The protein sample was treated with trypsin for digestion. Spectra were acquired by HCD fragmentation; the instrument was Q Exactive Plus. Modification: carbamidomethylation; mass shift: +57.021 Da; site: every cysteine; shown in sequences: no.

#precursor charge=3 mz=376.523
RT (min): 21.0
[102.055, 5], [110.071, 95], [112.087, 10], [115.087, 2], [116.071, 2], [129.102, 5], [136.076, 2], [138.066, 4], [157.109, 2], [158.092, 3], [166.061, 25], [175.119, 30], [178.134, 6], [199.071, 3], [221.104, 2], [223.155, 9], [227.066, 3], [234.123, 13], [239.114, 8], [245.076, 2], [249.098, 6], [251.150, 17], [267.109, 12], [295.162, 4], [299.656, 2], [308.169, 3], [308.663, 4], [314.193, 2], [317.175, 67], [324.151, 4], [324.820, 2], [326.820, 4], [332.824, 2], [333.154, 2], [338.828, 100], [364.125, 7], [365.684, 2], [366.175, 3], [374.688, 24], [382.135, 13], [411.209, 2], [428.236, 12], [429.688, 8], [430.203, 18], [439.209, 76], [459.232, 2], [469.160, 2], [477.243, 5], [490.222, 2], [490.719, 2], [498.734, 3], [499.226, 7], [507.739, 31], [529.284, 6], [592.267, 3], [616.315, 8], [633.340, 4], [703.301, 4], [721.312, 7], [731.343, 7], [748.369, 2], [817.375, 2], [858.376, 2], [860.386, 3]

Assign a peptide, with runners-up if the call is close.
1) IHEDSTNRR (almost certain)

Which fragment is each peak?
| m/z | ion |
|---|---|
| 102.055 | E immonium |
| 110.071 | H immonium |
| 112.087 | R-NH3 immonium |
| 157.109 | y1-H2O |
| 158.092 | y1-NH3 |
| 175.119 | y1 |
| 223.155 | a2 |
| 227.066 | ED-H2O internal |
| 239.114 | HE-CO internal |
| 245.076 | ED internal |
| 249.098 | HE-H2O internal |
| 251.150 | b2 |
| 267.109 | HE internal |
| 308.169 | y5-H2O++ |
| 308.663 | y5-NH3++ |
| 314.193 | y2-NH3 |
| 317.175 | y5++ |
| 338.828 | y8+++ |
| 364.125 | HED-H2O internal |
| 365.684 | y6-H2O++ |
| 366.175 | y6-NH3++ |
| 374.688 | y6++ |
| 382.135 | HED internal |
| 428.236 | y3-NH3 |
| 430.203 | y7-H2O++ |
| 439.209 | y7++ |
| 459.232 | STNR internal |
| 498.734 | y8-H2O++ |
| 499.226 | y8-NH3++ |
| 507.739 | y8++ |
| 529.284 | y4-NH3 |
| 616.315 | y5-NH3 |
| 633.340 | y5 |
| 731.343 | y6-NH3 |
| 748.369 | y6 |
| 860.386 | y7-NH3 |